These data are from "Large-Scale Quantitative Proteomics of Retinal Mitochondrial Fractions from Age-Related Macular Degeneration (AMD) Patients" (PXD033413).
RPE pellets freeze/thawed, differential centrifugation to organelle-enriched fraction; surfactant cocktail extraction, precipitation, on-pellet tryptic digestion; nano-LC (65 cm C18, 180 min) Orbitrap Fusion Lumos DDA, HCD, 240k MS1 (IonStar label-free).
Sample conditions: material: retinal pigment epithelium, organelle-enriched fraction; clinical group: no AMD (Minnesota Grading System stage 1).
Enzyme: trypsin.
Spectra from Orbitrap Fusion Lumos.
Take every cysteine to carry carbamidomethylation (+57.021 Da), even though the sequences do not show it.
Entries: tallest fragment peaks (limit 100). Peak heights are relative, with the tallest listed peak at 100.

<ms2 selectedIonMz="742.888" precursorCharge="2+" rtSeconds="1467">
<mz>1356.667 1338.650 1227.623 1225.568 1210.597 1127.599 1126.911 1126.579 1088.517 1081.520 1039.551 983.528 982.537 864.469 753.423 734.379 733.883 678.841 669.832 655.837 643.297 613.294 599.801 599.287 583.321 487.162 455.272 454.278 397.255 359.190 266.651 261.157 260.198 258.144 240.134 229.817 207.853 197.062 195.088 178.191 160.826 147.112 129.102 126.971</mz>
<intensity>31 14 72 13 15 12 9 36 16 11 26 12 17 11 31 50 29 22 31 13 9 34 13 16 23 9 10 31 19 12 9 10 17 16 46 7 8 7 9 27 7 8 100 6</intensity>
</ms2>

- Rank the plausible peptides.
  KETSGTQGIEGHLK
Posterior probability: 0.99
Alternatives: none in contention

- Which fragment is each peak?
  {"y1-H2O+": 129.102, "y12+": 1227.623, "parent-NH3++": 734.379, "b2-H2O+": 240.134, "y11+": 1126.579, "b12++": 613.294, "y13+": 1356.667, "y7+": 753.423, "b13++": 669.832, "y4+": 454.278, "parent-H2O++": 733.883, "y10+": 1039.551, "y5+": 583.321, "y13++": 678.841, "y3+": 397.255, "y9+": 982.537, "y2+": 260.198, "b2+": 258.144, "b11+": 1088.517, "y12-NH3+": 1210.597, "b13+": 1338.650, "b12+": 1225.568, "b3+": 359.190, "y8-NH3+": 864.469, "GH internal": 195.088, "y1+": 147.112}